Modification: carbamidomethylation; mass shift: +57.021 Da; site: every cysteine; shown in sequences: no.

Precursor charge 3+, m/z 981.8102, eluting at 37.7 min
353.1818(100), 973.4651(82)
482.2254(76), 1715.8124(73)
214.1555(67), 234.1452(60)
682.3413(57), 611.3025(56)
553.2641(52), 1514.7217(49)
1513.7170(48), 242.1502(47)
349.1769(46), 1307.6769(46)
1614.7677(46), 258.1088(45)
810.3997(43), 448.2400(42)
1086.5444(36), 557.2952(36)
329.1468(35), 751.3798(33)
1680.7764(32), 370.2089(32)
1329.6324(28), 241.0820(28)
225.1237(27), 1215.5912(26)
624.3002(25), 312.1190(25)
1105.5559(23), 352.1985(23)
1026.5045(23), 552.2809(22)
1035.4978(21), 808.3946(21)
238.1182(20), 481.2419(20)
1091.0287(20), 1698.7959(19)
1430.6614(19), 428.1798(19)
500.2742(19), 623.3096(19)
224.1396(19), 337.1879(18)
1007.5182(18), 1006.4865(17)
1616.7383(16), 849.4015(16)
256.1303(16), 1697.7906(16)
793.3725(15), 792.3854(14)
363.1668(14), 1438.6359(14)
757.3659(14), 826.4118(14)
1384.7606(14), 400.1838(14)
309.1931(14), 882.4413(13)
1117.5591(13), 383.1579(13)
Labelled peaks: no assignments
Sequence: no confident match
Observed mass: 2942.409 Da

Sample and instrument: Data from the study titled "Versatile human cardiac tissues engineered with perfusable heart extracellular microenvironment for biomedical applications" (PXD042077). This one is from Sus scrofa domesticus. The sample: material: decellularized heart extracellular matrix hydrogel. Peptides were generated by digestion with trypsin. MS2 spectra: HCD, acquired on Q Exactive HF.